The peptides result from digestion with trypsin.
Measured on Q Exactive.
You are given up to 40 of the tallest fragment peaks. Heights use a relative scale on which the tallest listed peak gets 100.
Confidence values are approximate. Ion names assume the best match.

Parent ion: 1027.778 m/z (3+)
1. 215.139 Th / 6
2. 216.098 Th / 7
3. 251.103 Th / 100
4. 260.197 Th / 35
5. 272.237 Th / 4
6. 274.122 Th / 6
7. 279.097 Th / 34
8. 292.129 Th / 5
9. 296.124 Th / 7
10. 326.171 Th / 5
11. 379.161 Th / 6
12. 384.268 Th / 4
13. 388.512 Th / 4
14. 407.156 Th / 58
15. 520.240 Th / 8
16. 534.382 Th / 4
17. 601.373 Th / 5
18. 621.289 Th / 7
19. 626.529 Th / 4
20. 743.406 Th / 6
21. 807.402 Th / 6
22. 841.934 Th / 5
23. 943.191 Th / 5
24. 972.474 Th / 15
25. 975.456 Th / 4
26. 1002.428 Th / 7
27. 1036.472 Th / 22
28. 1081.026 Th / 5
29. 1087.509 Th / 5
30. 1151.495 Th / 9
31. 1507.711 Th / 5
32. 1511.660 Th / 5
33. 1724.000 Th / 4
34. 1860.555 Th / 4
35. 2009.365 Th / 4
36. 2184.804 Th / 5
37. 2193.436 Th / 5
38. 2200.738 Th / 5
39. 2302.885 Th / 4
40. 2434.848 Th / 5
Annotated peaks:
mz,ion
215.139,int(LT)
216.098,int(TN)
251.103,a2+
260.197,y2+
274.122,int(LC(+57.02))
279.097,b2+
292.129,int(YQ)
379.161,a3+
407.156,b3+
520.240,b4+
621.289,b5+
743.406,y6-CH4SO+
807.402,y6+
972.474,y9-CH4SO+
1002.428,y17++
1036.472,y9+
1151.495,y10+
Rank 1: DYQLTNIDDGYLC(+57.02)LMDDGGDM(+15.99)REDLK
Match confidence: highly likely
Alternative assignments: n/a
PTMs: carbamidomethylation on C13 and oxidation on M21; Chemical formula: C127H197N33O50S3; Bond coverage: 9 of 25; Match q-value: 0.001; Precursor neutral mass: 3080.312 Da